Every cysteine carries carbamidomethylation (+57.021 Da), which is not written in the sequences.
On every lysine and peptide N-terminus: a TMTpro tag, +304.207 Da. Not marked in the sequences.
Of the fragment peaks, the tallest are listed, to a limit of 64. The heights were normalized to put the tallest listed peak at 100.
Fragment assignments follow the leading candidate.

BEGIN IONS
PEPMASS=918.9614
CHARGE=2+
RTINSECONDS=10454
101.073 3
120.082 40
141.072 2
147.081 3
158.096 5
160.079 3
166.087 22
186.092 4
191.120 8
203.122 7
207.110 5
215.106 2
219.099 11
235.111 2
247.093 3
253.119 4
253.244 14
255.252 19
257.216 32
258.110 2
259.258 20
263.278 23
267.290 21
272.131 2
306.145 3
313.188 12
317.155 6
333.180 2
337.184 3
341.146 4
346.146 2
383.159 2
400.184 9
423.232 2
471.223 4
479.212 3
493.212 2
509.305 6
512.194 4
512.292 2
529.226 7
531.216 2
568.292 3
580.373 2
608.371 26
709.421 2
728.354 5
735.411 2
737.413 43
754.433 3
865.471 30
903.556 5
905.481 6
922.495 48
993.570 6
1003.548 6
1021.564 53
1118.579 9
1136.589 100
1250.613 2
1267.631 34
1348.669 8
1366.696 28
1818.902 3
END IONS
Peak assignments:
- 120.08: imm(F)
- 166.09: y1+
- 235.11: y2-H2O+
- 253.12: y2+
- 258.11: internal EQ
- 306.15: y3-H2O+
- 400.18: internal QGVD
- 471.22: y4+
- 493.21: internal DMVF
- 509.31: b2+
- 580.37: a3+
- 608.37: b3+
- 709.42: a4+
- 737.41: b4+
- 865.47: b5+
- 922.50: b6+
- 993.57: a7+
- 1003.55: b7-H2O+
- 1021.56: b7+
- 1118.58: b8-H2O+
- 1136.59: b8+
- 1250.61: b9-NH3+
- 1267.63: b9+
- 1366.70: b10+
Putative peptide: FGVEQGVDMVFASF
P(correct): 0.99
Mods: only the fixed ones
Molecular formula: C79[13C]7H126N16[15N]2O24S
Precursor error: -0.3 ppm
Share of listed intensity explained: 64%
Backbone bonds with an ion: 11 of 13
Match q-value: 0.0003
Cleavage: one end was not made by the enzyme

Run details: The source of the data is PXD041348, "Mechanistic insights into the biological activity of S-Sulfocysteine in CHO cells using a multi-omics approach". Organism: Cricetulus griseus. Recorded for this sample: run type: fraction series; strain: CHO-K1 GS; material: cells; extract: tryptic peptides, high pH reversed-phase fraction; fraction: fraction 3. Peptides were produced with trypsin as the protease. Tandem mass spectra were obtained on timsTOF Pro.